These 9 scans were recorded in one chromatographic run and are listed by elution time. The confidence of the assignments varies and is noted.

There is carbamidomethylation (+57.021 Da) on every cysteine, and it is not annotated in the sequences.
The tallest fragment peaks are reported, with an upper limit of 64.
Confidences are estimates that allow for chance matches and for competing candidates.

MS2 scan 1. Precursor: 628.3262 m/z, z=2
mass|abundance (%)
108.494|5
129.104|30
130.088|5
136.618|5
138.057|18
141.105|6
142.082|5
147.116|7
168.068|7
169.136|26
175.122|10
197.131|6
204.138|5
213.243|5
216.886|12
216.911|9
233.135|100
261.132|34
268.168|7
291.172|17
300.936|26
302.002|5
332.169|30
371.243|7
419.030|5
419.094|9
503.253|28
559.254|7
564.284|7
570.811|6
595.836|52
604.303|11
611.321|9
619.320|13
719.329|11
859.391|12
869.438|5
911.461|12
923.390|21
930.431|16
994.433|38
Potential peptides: unassigned

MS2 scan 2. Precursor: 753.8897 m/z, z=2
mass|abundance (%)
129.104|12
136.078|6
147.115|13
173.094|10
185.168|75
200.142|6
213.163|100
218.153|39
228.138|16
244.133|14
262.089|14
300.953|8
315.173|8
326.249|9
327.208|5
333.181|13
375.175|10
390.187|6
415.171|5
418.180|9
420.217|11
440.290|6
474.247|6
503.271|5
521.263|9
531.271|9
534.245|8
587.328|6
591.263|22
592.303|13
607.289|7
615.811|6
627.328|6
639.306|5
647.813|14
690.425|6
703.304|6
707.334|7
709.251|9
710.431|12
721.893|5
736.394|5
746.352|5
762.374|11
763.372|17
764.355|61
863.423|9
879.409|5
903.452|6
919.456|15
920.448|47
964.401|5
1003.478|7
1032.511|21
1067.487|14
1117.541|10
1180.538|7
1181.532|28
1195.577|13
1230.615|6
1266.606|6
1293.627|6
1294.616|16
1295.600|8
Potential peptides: not identified

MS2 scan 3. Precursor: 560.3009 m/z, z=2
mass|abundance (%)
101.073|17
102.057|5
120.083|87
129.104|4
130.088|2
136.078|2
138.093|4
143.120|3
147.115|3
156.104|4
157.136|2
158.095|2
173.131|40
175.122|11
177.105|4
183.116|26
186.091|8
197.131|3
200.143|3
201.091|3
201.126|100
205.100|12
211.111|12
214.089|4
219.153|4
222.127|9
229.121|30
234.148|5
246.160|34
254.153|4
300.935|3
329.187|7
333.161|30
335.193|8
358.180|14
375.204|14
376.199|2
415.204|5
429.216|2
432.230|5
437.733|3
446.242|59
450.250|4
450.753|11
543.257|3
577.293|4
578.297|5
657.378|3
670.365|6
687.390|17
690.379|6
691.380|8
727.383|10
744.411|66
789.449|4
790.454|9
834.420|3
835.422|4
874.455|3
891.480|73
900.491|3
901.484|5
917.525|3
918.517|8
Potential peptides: {"EVFGQIAEAR": "confident"}
Molecular formula: C49H78N14O16
Mass error: +13.6 ppm
Source protein: LemA family protein (lemA, A0A1D2KQS5)
What each peak is:
175.122,y1
246.160,y2
375.204,y3
446.242,y4
687.390,y6
744.411,y7
891.480,y8
229.121,b2
158.095,y1-17
429.216,y4-17
670.365,y6-17
335.193,y6-18^2
874.455,y8-17
437.733,y8-17^2
211.111,b2-18
358.180,b3-18
415.204,b4-18
727.383,b7-18
102.057,a1
201.126,a2
177.105,int. FG-28
186.091,int. GQ
201.091,int. AE
205.100,int. FG
333.161,int. FGQ
432.230,int. VFGQ
101.073,immonium Q
120.083,immonium F

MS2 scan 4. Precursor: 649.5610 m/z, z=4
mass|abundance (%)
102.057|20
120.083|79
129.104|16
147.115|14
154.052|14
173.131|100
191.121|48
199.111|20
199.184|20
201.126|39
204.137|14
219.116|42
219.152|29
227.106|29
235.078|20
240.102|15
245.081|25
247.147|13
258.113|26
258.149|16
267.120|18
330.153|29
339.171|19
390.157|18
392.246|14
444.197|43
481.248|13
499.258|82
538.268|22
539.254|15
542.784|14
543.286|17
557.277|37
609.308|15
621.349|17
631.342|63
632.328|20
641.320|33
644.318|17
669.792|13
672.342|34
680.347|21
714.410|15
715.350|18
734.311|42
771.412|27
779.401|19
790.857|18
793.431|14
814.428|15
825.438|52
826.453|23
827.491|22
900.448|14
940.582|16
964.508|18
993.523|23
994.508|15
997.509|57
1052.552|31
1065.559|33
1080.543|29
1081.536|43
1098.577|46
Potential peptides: {"QTDEATMAHWNAELPEVAEHTSK": "possible"}
What each peak is:
147.115,y1
672.342,y6
771.412,y7
900.448,y8
997.509,y9
499.258,y9^2
129.104,y1-18
669.792,b12-18^2
734.311,b13-18^2
790.857,b14-18^2
102.057,immonium E

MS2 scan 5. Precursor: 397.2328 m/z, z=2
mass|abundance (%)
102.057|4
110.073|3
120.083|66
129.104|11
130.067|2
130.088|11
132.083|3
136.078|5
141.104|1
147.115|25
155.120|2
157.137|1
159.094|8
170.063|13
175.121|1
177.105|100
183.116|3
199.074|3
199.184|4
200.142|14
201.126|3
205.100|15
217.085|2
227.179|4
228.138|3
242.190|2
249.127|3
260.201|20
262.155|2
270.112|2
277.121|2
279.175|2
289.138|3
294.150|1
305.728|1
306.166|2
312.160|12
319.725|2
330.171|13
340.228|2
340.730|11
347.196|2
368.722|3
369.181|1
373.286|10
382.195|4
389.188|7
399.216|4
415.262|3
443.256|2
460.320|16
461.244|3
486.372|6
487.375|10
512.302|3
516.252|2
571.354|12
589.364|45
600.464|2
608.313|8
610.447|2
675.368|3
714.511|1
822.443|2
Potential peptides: {"GFESLIK": "probable"}
Molecular formula: C37H60N8O11
Mass error: +16.2 ppm
What each peak is:
147.115,y1
260.201,y2
373.286,y3
460.320,y4
589.364,y5
368.722,y6^2
205.100,b2
129.104,y1-18
130.088,y1-17
242.190,y2-18
571.354,y5-18
516.252,b5-18
177.105,a2
183.116,int. SL-18
199.074,int. ES-18
199.184,int. LI-28
201.126,int. SL
217.085,int. ES
227.179,int. LI
249.127,int. FE-28
277.121,int. FE
312.160,int. ESL-18
330.171,int. ESL
443.256,int. ESLI
102.057,immonium E
120.083,immonium F

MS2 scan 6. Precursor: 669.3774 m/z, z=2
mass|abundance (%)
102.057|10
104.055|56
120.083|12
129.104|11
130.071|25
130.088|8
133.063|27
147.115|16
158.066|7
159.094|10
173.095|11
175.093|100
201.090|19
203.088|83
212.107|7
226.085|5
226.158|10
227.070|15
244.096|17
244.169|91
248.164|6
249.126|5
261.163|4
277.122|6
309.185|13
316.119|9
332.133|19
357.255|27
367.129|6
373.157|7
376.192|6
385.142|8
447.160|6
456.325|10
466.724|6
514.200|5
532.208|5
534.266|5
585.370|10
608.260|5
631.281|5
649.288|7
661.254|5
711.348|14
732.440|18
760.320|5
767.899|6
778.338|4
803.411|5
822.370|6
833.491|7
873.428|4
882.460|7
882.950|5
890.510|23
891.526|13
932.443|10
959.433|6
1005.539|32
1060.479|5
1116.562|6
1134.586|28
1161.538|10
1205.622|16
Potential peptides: {"YTVNTLAITDVK": "possible"}
What each peak is:
147.115,y1
130.088,y1-17

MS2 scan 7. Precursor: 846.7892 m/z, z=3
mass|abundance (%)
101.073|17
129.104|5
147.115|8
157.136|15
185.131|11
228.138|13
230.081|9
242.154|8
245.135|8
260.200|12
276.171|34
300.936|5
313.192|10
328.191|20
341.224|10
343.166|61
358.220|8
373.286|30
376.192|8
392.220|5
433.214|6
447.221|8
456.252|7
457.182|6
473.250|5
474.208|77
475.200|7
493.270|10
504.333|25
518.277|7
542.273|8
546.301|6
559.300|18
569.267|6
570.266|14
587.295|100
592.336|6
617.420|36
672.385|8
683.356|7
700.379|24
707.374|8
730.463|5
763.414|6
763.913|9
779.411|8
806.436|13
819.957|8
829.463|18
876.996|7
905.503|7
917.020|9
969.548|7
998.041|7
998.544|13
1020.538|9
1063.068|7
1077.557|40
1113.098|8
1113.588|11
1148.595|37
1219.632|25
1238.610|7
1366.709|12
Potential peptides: unknown

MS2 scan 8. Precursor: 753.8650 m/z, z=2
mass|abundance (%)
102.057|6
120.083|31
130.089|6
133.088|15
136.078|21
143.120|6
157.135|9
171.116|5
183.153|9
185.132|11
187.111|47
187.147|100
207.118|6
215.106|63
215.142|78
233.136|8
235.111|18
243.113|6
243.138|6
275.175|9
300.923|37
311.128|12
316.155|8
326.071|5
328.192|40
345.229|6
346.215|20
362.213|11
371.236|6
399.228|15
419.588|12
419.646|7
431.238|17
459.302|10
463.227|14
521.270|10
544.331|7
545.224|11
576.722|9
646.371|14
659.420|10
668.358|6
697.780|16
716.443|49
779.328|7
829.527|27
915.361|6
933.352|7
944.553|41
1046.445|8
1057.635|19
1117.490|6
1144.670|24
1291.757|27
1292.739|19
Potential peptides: unassigned

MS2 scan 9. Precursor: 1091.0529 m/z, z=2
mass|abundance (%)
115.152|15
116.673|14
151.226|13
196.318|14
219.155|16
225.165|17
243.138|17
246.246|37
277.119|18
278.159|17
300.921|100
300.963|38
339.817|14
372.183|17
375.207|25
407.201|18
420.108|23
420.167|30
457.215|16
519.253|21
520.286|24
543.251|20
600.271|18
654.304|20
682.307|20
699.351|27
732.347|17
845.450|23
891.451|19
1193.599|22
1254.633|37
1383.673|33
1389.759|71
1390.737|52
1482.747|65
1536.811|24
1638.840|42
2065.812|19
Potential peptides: {"LEDNAGVVEYSLEELIEMK": "confident"}
Molecular formula: C95H153N21O35S
Mass error: +16.2 ppm
Source protein: Stage 0 sporulation protein (CNY62_06090, A0A1D2JYR3)
What each peak is:
278.159,y2
407.201,y3
520.286,y4
891.451,y7
1254.633,y10
1383.673,y11
1482.747,y12
1638.840,y14
243.138,b2
543.251,b5
600.271,b6
699.351,b7
682.307,b7-17
372.183,int. LEE

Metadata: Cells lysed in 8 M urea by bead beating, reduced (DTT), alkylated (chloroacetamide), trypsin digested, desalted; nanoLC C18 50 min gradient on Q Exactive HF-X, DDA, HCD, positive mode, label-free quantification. Sample details: material: bacterial cells; medium: meat simulation medium; time: exponential growth phase. Digested with trypsin. Tandem mass spectra were obtained on Q Exactive HF-X by means of HCD fragmentation.